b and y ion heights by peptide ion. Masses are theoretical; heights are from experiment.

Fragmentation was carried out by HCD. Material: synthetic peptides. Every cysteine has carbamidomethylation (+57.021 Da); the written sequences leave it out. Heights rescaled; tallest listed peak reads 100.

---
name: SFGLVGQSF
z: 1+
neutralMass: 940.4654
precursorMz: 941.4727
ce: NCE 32
peakList:
  166.086: 9.00  # y_1+
  235.108: 22.00  # b_2+
  253.118: 13.00  # y_2+
  292.129: 100.00  # b_3+
  381.177: 3.00  # y_3+
  405.213: 39.99  # b_4+
  438.198: 2.00  # y_4+
  504.282: 10.00  # b_5+
  537.267: 4.00  # y_5+
  561.303: 1.00  # b_6+
  689.362: 2.00  # b_7+
  776.394: 4.00  # b_8+

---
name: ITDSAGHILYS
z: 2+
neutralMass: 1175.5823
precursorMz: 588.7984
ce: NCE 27
peakList:
  106.050: 35.01  # y_1+
  215.139: 58.98  # b_2+
  269.113: 64.99  # y_2+
  330.166: 9.00  # b_3+
  398.203: 12.00  # b_8++
  454.745: 13.00  # b_9++
  532.256: 8.00  # y_10++
  536.277: 13.00  # b_10++
  682.315: 34.01  # b_7+
  760.399: 10.00  # y_7+
  795.400: 66.02  # b_8+
  847.431: 14.00  # y_8+
  908.484: 100.00  # b_9+
  962.458: 91.02  # y_9+
  1063.505: 68.99  # y_10+
  1071.547: 21.00  # b_10+

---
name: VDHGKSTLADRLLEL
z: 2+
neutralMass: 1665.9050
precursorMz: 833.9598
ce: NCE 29
peakList:
  132.102: 2.00  # y_1+
  215.103: 1.00  # b_2+
  352.162: 31.01  # b_3+
  409.183: 13.00  # b_4+
  537.278: 18.01  # b_5+
  590.807: 4.00  # b_11++
  624.310: 5.00  # b_6+
  629.872: 4.00  # y_11++
  643.414: 11.00  # y_5+
  647.349: 6.00  # b_12++
  658.383: 6.00  # y_12++
  703.891: 18.99  # b_13++
  725.358: 2.00  # b_7+
  726.912: 100.00  # y_13++
  758.441: 7.00  # y_6+
  768.412: 30.00  # b_14++
  784.426: 15.00  # y_14++
  829.478: 15.00  # y_7+
  838.442: 4.00  # b_8+
  909.479: 3.00  # b_9+
  942.562: 9.00  # y_8+
  1024.506: 3.00  # b_10+
  1043.609: 14.00  # y_9+
  1130.642: 41.99  # y_10+
  1258.737: 14.00  # y_11+
  1315.758: 29.00  # y_12+
  1452.817: 3.00  # y_13+

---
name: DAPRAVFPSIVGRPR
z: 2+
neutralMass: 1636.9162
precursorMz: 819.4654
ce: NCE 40
peakList:
  175.119: 24.35  # y_1+
  187.071: 6.41  # b_2+
  272.172: 64.11  # y_2+
  284.124: 2.56  # b_3+
  379.203: 14.10  # b_7++
  427.730: 3.85  # b_8++
  428.273: 6.41  # y_3+
  440.225: 29.49  # b_4+
  441.269: 8.97  # y_8++
  485.294: 5.13  # y_4+
  511.262: 7.69  # b_5+
  514.804: 5.13  # y_9++
  527.788: 1.28  # b_10++
  564.338: 1.28  # y_10++
  584.363: 5.13  # y_5+
  599.856: 6.41  # y_11++
  677.907: 2.56  # y_12++
  726.433: 17.94  # y_13++
  757.399: 21.79  # b_7+
  761.952: 100.00  # y_14++
  784.479: 3.85  # y_7+
  881.532: 35.89  # y_8+
  941.484: 16.66  # b_9+
  1028.600: 17.94  # y_9+
  1054.568: 14.10  # b_10+
  1127.668: 8.97  # y_10+
  1153.636: 5.13  # b_11+
  1198.705: 14.10  # y_11+
  1210.658: 8.97  # b_12+

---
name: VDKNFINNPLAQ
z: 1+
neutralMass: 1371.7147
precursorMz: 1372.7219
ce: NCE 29
peakList:
  147.076: 1.00  # y_1+
  218.114: 7.00  # y_2+
  331.198: 2.00  # y_3+
  428.250: 75.98  # y_4+
  457.241: 15.00  # b_4+
  542.293: 17.00  # y_5+
  604.309: 32.01  # b_5+
  717.393: 50.98  # b_6+
  831.436: 46.00  # b_7+
  916.489: 7.00  # y_8+
  945.479: 100.00  # b_8+
  1030.532: 3.00  # y_9+
  1042.532: 13.00  # b_9+
  1155.616: 36.01  # b_10+
  1158.627: 15.00  # y_10+
  1226.653: 71.00  # b_11+
  1273.654: 3.00  # y_11+

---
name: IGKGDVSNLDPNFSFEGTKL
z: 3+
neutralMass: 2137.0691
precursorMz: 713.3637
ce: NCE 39
peakList:
  132.102: 15.10  # y_1+
  171.113: 11.32  # b_2+
  260.197: 100.00  # y_2+
  299.208: 15.10  # b_3+
  356.229: 22.64  # b_4+
  361.245: 16.98  # y_3+
  386.203: 5.66  # b_8++
  418.266: 60.40  # y_4+
  471.256: 52.83  # b_5+
  547.309: 35.84  # y_5+
  570.325: 58.50  # b_6+
  657.357: 30.20  # b_7+
  694.377: 37.74  # y_6+
  771.400: 84.91  # b_8+
  781.409: 52.83  # y_7+
  884.484: 9.44  # b_9+
  928.477: 30.20  # y_8+
  999.511: 26.42  # b_10+
  1042.520: 20.75  # y_9+
  1139.573: 39.62  # y_10+
  1254.600: 5.66  # y_11+

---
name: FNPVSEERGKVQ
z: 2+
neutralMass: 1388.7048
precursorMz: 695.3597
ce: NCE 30
peakList:
  147.076: 47.00  # y_1+
  246.145: 11.00  # y_2+
  262.119: 18.99  # b_2+
  359.171: 5.00  # b_3+
  374.240: 3.00  # y_3+
  458.240: 4.00  # b_4+
  564.804: 100.00  # y_10++
  621.826: 8.00  # y_11++
  622.325: 20.00  # b_11++
  845.448: 4.00  # y_7+
  932.480: 27.00  # y_8+
  1016.480: 8.00  # b_9+
  1031.548: 6.00  # y_9+
  1128.601: 32.01  # y_10+
  1144.575: 7.00  # b_10+
  1243.643: 4.00  # b_11+

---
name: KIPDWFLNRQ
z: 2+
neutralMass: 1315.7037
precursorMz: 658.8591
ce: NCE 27
peakList:
  147.076: 7.00  # y_1+
  242.186: 29.00  # b_2+
  303.178: 1.00  # y_2+
  417.220: 6.00  # y_3+
  432.230: 1.00  # y_6++
  454.266: 5.00  # b_4+
  530.305: 8.00  # y_4+
  538.270: 100.00  # y_8++
  585.825: 2.00  # b_9++
  594.812: 14.00  # y_9++
  677.373: 10.00  # y_5+
  863.452: 18.01  # y_6+
  978.479: 6.00  # y_7+
  1075.532: 87.99  # y_8+
  1188.616: 3.00  # y_9+